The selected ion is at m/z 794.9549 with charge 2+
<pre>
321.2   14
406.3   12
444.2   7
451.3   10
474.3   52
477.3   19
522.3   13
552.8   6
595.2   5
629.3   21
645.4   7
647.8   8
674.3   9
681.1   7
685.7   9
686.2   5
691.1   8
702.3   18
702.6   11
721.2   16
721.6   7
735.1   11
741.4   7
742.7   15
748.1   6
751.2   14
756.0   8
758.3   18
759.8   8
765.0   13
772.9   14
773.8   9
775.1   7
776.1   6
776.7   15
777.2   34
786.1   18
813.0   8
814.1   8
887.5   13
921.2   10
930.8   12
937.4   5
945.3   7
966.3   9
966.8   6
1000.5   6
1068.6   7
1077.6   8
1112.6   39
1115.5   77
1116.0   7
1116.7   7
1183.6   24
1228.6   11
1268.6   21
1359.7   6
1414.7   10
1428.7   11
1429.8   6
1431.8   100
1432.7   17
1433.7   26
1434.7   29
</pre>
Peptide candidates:
  (tmtpro)-TAPAIELDLWR, probability 0.99
Modifications: a TMTpro tag on the N-terminus
Elemental formula: C67[13C]7H118N16[15N]2O20
Precursor mass error: +0.4 ppm
Cleavages seen: 9 of 10
From protein: Putative CONSERVED TRANSMEMBRANE TRANSPORT PROTEIN (KY5_6727, A0A291QJY0)
Protein positions: 278-288
Species: Streptomyces formicae
Measured neutral mass: 1587.895 Da
Residues whose order the peaks leave open: P3-A4
Labelled peaks: 406.3 (b1); 474.3 (y3); 477.3 (b2); 645.4 (b4); 702.3 (y5); 741.4 (b5-NH3); 758.3 (b5); 786.1 (precursor-H2O++); 887.5 (b6); 1000.5 (b7); 1112.6 (y9); 1115.5 (b8); 1183.6 (y10); 1228.6 (b9); 1414.7 (b10)

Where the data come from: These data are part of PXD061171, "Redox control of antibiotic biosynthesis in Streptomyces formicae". The sample was prepared from Streptomyces formicae. Sample conditions: material: whole-cell biomass; medium: SFM agar; time: 5 days growth. Proteolysis: trypsin. Instrument: Orbitrap Eclipse (fragmentation by CID). MS2 resolution: low (0.5 m/z tolerance).